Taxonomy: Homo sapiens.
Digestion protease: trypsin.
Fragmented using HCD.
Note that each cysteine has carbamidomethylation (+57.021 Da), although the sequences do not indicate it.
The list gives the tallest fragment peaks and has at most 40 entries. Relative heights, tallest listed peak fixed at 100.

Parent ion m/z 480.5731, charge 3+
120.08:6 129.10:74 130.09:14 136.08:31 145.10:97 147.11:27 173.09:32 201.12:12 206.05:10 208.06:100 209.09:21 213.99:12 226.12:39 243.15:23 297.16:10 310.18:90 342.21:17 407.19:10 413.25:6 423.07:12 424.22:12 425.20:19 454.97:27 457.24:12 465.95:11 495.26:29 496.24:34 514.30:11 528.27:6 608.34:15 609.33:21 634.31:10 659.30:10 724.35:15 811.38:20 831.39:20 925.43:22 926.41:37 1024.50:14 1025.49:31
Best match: TANKVDSDLADYK
Conf.: 99%
Other candidates: none found
Formula: C61H98N16O24 | Monoisotopic mass: 1438.6940 Da | Mass error: +2.4 ppm | Backbone bonds with an ion: 10 of 12 | Source protein: Phosphatidylinositol polyphosphate 5-phosphatase type IV (INPP5E, Q9NRR6) | Position in protein: 208-220 | Protein's organism: Homo sapiens | Observed mass: 1438.697 Da
Fragment ions:
120.08 6 n/a
129.10 74 y1-H2O
130.09 14 y1-NH3
136.08 31 Y immonium
145.10 97 a2
147.11 27 y1
173.09 32 b2
201.12 12 n/a
206.05 10 n/a
208.06 100 n/a
209.09 21 n/a
213.99 12 n/a
226.12 39 n/a
243.15 23 int NK
297.16 10 n/a
310.18 90 y2
342.21 17 int NKV
407.19 10 y3-H2O
413.25 6 int ANKV
423.07 12 n/a
424.22 12 n/a
425.20 19 y3
454.97 27 n/a
457.24 12 int NKVD
465.95 11 n/a
495.26 29 n/a
496.24 34 y4
514.30 11 b5
528.27 6 n/a
608.34 15 n/a
609.33 21 y5
634.31 10 y11++
659.30 10 n/a
724.35 15 y6
811.38 20 y7
831.39 20 b8
925.43 22 n/a
926.41 37 y8
1024.50 14 n/a
1025.49 31 y9